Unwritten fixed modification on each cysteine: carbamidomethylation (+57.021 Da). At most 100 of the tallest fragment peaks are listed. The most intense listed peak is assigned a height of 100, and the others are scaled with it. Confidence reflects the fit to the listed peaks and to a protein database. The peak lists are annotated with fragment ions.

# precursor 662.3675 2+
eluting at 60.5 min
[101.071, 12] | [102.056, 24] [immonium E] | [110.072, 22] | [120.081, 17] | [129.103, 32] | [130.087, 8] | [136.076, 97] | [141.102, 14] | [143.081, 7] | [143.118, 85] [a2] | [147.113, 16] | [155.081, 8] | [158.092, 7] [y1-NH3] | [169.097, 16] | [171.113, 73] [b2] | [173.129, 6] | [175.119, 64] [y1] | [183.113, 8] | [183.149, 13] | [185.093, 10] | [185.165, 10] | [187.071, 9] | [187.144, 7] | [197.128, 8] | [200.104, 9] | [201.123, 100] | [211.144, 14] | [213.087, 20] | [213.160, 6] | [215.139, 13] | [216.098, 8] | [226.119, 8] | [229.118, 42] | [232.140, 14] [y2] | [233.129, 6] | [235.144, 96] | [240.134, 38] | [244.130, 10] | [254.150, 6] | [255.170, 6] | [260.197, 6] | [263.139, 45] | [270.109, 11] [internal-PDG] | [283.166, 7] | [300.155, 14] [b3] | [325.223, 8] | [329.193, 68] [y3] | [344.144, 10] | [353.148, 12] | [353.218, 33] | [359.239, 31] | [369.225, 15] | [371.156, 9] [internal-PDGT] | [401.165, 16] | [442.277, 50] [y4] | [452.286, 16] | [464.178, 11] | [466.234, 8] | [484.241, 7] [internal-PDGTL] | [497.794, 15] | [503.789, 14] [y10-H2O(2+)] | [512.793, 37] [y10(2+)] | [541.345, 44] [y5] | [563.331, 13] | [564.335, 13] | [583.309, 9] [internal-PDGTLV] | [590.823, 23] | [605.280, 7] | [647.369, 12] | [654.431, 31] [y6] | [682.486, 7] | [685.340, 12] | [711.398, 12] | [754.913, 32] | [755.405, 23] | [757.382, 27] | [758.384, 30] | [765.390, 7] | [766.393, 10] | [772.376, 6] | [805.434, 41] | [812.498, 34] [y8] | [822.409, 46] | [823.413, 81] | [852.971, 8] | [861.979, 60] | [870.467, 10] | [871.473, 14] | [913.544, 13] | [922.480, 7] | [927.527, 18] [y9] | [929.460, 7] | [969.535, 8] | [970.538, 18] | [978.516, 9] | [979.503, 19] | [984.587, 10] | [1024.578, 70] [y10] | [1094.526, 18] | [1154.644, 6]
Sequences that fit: {"GLEPDGTLVLPGR": 0.99}
Modifications: none | Chemical formula: C58H98N16O19 | Error: +0.8 ppm | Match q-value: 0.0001 | From protein: EAL domain protein (MXAN_2424, Q1D9M9) | Organism: Myxococcus xanthus | Residues whose order the peaks leave open: G1-L2, G6-T7

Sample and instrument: The sample material stems from Myxococcus xanthus DK 1622. Proteins were subjected to digestion with trypsin. The spectra were recorded on Q Exactive.